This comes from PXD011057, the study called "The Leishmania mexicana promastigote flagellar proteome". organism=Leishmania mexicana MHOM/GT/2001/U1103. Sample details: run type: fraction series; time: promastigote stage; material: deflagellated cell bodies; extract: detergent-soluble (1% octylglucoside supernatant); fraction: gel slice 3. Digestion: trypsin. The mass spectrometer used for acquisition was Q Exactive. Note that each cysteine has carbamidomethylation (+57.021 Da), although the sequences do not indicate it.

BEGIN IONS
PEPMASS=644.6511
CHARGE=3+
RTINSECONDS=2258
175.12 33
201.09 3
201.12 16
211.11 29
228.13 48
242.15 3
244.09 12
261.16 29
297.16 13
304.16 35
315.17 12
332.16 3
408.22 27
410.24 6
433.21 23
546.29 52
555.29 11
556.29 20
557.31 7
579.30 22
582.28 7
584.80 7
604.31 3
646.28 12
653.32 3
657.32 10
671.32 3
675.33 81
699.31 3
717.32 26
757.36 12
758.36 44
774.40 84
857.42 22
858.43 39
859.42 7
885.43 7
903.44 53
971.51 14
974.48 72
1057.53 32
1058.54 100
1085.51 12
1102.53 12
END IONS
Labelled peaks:
y1: 175.12
int AE: 201.09
int LQ: 242.15
b3: 244.09
y2: 304.16
int AM(+15.99)L: 332.16
y3: 433.21
y4: 546.29
b7-CH4SO: 582.28
b7: 646.28
b8-CH4SO: 653.32
y5-H2O: 657.32
y5: 675.33
b8-H2O: 699.31
b8: 717.32
y6: 774.40
y7-H2O: 885.43
y7: 903.44
y8: 974.48
y9-NH3: 1085.51
y9: 1102.53
Sequence: GDAAM(+15.99)LAALQAEVELEER (prob. 0.99)
Elemental formula: C80H134N22O31S; Calculated mass: 1930.9306 Da; Backbone bonds with an ion: 12 of 17; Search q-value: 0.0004; Protein match: GIPL galf transferase (LMXM_31_3990, E9B3H7); Protein's organism: Leishmania mexicana; Observed mass: 1930.931 Da; Residues whose order the peaks leave open: G1-A3, A4-A7